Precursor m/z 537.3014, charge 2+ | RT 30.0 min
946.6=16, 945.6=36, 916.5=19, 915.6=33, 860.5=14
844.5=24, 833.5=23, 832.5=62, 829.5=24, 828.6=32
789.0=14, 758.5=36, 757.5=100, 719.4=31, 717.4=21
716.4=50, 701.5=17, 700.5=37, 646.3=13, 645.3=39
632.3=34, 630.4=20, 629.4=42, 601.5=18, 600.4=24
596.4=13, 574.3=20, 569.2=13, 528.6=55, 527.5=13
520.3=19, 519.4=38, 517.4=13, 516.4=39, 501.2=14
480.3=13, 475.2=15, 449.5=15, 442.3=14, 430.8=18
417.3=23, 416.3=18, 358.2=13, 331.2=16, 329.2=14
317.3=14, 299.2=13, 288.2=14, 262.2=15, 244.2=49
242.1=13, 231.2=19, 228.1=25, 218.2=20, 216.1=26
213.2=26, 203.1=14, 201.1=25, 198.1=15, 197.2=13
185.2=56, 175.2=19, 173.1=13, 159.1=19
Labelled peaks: 159.1 [b2] | 175.2 [y1] | 218.2 [a3] | 228.1 [b3-H2O] | 299.2 [b4-H2O] | 317.3 [b4] | 417.3 [y3] | 516.4 [y4] | 517.4 [y4 iso1] | 528.6 [prec-H2O^2] | 629.4 [y5] | 630.4 [y5 iso1] | 700.5 [y6] | 701.5 [y6 iso1] | 757.5 [y7] | 758.5 [y7 iso1] | 828.6 [y8] | 915.6 [y9] | 916.5 [y9 iso1]
Sequences that fit:
1. ASSAGALVLER (0.99)
Error: +0.5 ppm; Explained intensity: 36%; Bonds covered: 8 of 10; Neutral mass: 1072.588 Da

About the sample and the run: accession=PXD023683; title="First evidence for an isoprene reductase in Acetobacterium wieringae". The sample: organism: enrichment culture (Acetobacterium wieringae and Comamonas sp.); material: cells; medium: H2/bicarbonate minimal medium; treatment: no isoprene; time: 10 days. The enzyme used for digestion was trypsin. For these measurements the instrument was Orbitrap Fusion Lumos and fragmentation was done by HCD. Low-resolution MS/MS; allow 0.5 m/z on fragment masses.